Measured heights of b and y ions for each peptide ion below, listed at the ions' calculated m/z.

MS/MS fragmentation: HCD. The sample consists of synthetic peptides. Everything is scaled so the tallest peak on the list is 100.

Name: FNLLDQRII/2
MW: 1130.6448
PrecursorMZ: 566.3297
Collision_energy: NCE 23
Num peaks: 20
132.10 4 y1+
245.19 5 y2+
262.12 100 b2+
375.20 60 b3+
379.23 1 y6++
401.29 9 y3+
435.77 11 y7++
444.24 19 b7++
488.29 13 b4+
492.80 7 y8++
500.78 23 b8++
529.35 33 y4+
603.31 8 b5+
644.37 96 y5+
731.37 2 b6+
757.46 87 y6+
870.54 67 y7+
887.47 10 b7+
984.58 11 y8+
1000.56 4 b8+

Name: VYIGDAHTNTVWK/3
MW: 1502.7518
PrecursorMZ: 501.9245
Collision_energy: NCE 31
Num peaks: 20
147.11 28 y1+
263.14 35 b2+
333.19 41 y2+
432.26 3 y3+
443.23 14 y7++
478.75 19 y8++
533.31 2 y4+
536.26 8 y9++
536.76 5 b10++
548.27 2 b5+
564.78 67 y10++
621.32 100 y11++
647.35 4 y5+
702.85 31 y12++
748.40 17 y6+
885.46 10 y7+
956.49 4 y8+
1071.52 2 y9+
1072.51 4 b10+
1128.54 10 y10+

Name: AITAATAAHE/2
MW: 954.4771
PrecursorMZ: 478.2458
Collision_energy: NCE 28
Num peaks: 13
148.06 3 y1+
185.13 34 b2+
285.12 15 y2+
286.18 12 b3+
356.16 7 y3+
357.21 3 b4+
386.19 19 y8++
427.19 8 y4+
428.25 5 b5+
528.24 19 y5+
599.28 46 y6+
670.32 35 y7+
771.36 100 y8+

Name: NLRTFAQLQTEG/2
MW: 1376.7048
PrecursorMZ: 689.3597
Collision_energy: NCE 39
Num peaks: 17
205.08 5 y2+
228.13 7 b2+
306.13 10 y3+
352.20 8 b6++
384.24 15 b3+
416.23 4 b7++
434.19 1 y4+
472.77 3 b8++
485.28 7 b4+
587.32 2 b10++
632.35 16 b5+
703.39 43 b6+
831.45 100 b7+
944.53 29 b8+
1072.59 15 b9+
1150.59 1 y10+
1173.64 1 b10+

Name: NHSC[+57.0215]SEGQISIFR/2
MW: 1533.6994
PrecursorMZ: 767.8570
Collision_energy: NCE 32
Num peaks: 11
175.12 11 y1+
252.11 85 b2+
339.14 9 b3+
522.30 12 y4+
635.39 8 y5+
710.84 14 y12++
820.47 25 y7+
949.51 7 y8+
1036.54 25 y9+
1196.57 42 y10+
1283.60 100 y11+

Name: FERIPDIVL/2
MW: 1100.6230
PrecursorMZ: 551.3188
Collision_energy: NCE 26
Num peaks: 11
132.10 11 y1+
231.17 18 y2+
379.70 7 b6++
433.22 1 b3+
436.24 17 b7++
485.77 13 b8++
546.30 3 b4+
556.33 1 y5+
758.38 31 b6+
871.47 100 b7+
970.54 27 b8+

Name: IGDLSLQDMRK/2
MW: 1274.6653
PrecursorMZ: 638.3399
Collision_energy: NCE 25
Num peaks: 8
286.14 67 b3+
434.25 33 y3+
495.77 67 y8++
553.29 33 y9++
581.80 100 y10++
677.34 33 y5+
790.42 33 y6+
877.46 67 y7+